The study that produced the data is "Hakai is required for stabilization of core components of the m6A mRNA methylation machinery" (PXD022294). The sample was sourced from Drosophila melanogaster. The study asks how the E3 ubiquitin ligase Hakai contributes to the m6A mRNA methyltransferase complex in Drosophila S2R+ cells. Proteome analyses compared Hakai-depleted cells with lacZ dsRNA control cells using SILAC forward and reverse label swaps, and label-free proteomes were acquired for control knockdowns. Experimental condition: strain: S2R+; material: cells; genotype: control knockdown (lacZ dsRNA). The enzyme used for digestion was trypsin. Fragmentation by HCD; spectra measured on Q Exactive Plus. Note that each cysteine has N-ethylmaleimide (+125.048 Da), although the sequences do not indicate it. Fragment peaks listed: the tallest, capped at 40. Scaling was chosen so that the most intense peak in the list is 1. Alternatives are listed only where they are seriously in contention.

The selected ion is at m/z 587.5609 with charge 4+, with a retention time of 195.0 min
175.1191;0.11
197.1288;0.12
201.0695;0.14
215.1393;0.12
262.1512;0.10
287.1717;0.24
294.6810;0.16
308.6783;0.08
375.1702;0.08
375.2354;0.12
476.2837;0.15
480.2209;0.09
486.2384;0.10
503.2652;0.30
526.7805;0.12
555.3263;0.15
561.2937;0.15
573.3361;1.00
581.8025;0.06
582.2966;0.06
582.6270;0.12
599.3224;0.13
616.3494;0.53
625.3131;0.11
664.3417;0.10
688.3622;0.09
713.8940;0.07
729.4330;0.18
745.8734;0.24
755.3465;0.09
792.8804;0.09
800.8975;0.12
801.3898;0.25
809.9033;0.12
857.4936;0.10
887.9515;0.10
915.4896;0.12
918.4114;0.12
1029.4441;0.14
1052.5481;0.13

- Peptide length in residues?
  A total of 19 residues.

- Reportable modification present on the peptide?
  Yes, the peptide carries oxidation on M3.

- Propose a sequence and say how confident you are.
  KIM[+15.9949]NLLQYFQHNLDPTISR
Certainty: almost certain, 99%

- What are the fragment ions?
  y1 at 175.1191 | int. TI-H2O at 197.1288 | int. TI at 215.1393 | y2 at 262.1512 | y5^2 at 287.1717 | b5^2 at 308.6783 | int. IM[+15.9949]N at 375.1702 | y3 at 375.2354 | y4 at 476.2837 | int. HNLD at 480.2209 | b4-NH3 at 486.2384 | b4 at 503.2652 | y9^2 at 526.7805 | y5-H2O at 555.3263 | y5 at 573.3361 | y10-H2O^2 at 581.8025 | y10-NH3^2 at 582.2966 | b5-NH3 at 599.3224 | b5 at 616.3494 | y11^2 at 664.3417 | y6 at 688.3622 | b6 at 729.4330 | y12^2 at 745.8734 | y13-H2O^2 at 800.8975 | y13-NH3^2 at 801.3898 | y13^2 at 809.9033 | b7 at 857.4936 | b14^2 at 887.9515 | y8 at 915.4896 | y9 at 1052.5481